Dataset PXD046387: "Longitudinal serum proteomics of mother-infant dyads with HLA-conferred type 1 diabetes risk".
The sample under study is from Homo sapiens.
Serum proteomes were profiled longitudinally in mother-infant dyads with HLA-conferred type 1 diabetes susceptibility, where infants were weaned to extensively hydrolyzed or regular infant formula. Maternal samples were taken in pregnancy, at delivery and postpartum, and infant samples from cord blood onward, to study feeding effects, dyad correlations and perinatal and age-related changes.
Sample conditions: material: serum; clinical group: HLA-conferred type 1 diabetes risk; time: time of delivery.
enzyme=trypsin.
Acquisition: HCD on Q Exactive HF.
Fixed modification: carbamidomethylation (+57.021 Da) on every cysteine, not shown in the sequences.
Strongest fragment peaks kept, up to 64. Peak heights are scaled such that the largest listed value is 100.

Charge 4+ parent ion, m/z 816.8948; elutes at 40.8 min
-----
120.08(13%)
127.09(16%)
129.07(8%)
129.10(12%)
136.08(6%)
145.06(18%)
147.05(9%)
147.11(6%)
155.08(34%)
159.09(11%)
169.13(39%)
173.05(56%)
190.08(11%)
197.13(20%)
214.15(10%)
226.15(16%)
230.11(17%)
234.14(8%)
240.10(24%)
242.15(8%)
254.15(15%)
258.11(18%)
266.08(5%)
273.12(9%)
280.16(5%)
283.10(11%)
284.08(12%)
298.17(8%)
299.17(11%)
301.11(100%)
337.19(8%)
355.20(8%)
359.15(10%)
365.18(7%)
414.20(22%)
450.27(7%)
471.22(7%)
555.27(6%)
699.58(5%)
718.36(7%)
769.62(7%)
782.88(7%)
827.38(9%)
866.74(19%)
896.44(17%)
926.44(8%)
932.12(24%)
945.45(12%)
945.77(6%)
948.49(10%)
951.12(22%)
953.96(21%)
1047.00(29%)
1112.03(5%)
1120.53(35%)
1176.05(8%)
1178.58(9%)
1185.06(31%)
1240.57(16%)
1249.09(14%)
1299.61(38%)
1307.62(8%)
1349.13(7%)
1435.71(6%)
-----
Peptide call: (carb)-EQLGPVTQEFWDNLEKETEGLRQEMSK [good]
Theoretical neutral mass: 3263.5405 Da
Precursor mass error: +2.9 ppm
Explained intensity: 89%
Bonds covered: 19 of 26
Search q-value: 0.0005
From protein: Apolipoprotein A-I (APOA1, P02647)
Organism: Homo sapiens
Measured neutral mass: 3263.550 Da
Order taken from the database: D12-L14, T18-E19, G20-E24
Matched peaks:
-----
120.08(13%) = Imm-F
127.09(16%) = int(GP-CO)
129.07(8%) = unassigned
129.10(12%) = y1-H2O
136.08(6%) = unassigned
145.06(18%) = a1
147.05(9%) = unassigned
147.11(6%) = y1
155.08(34%) = int(GP)
159.09(11%) = Imm-W
169.13(39%) = int(PV-CO)
173.05(56%) = b1
190.08(11%) = unassigned
197.13(20%) = int(PV)
214.15(10%) = int(QL-CO)
226.15(16%) = unassigned
230.11(17%) = int(TQ)
234.14(8%) = y2
240.10(24%) = int(QE-H2O)
242.15(8%) = int(QL)
254.15(15%) = int(GPV)
258.11(18%) = int(QE)
266.08(5%) = unassigned
273.12(9%) = a2
280.16(5%) = int(PVT-H2O)
283.10(11%) = b2-H2O
284.08(12%) = b2-NH3
298.17(8%) = int(PVT)
299.17(11%) = int(QLG)
301.11(100%) = b2
337.19(8%) = unassigned
355.20(8%) = int(GPVT)
359.15(10%) = int(TQE)
365.18(7%) = y3
414.20(22%) = b3
450.27(7%) = unassigned
471.22(7%) = b4
555.27(6%) = int(PVTQE)
699.58(5%) = unassigned
718.36(7%) = y12++
769.62(7%) = unassigned
782.88(7%) = y13++
827.38(9%) = unassigned
866.74(19%) = y21+++
896.44(17%) = b8
926.44(8%) = unassigned
932.12(24%) = y23+++
945.45(12%) = y16-NH3++
945.77(6%) = unassigned
948.49(10%) = y8
951.12(22%) = y24+++
953.96(21%) = y16++
1047.00(29%) = y17++
1112.03(5%) = y18-NH3++
1120.53(35%) = y18++
1176.05(8%) = y19-H2O++
1178.58(9%) = y10
1185.06(31%) = y19++
1240.57(16%) = y20-NH3++
1249.09(14%) = y20++
1299.61(38%) = y21++
1307.62(8%) = y11
1349.13(7%) = y22++
1435.71(6%) = y12
-----